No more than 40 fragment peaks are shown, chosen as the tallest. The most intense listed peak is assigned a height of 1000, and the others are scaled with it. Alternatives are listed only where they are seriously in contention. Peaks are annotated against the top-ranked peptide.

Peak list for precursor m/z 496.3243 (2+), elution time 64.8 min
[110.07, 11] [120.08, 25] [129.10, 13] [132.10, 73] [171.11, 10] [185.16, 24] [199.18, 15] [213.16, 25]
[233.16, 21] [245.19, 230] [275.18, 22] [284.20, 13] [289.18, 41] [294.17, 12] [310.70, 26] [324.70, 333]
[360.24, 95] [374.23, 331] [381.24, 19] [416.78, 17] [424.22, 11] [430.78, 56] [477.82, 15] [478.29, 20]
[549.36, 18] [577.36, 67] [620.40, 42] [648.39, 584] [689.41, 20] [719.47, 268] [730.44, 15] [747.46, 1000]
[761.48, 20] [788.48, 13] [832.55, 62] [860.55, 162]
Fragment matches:
y1 +L: 132.10
y2 +L: 245.19
b2 +HR: 294.17
b4 +AL: 478.29
b5 +V: 577.36
b5++: 289.18
b6 +A: 648.39
b6++: 324.70
b7 +V: 747.46
b7++: 374.23
b8 +L: 860.55
b8++: 430.78
b7-NH3: 730.44
a5: 549.36
a6: 620.40
a7: 719.47
a8: 832.55
VA internal: 171.11
LV-CO internal: 185.16
LV internal: 213.16
ALV internal: 284.20
imm. H: 110.07
Call: HRALVAVLL
Confidence: almost certain, 99%
Molecular formula: C46H82N14O10
Precursor error: +0.2 ppm
Share of listed intensity explained: 91%
Backbone bonds with an ion: 6 of 8
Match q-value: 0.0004
Protein: Stalled ribosome sensor GCN1 (GCN1, Q92616)
Protein positions: 566-574
Order not shown by the fragments: H1-R2, A3-L4

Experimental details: Organism(s): Homo sapiens. Experimental condition: extract: HLA-I bound peptides (immunoprecipitation). A protease was not used on the sample before the peptides were measured. Spectra were recorded on Orbitrap Fusion Lumos using HCD fragmentation.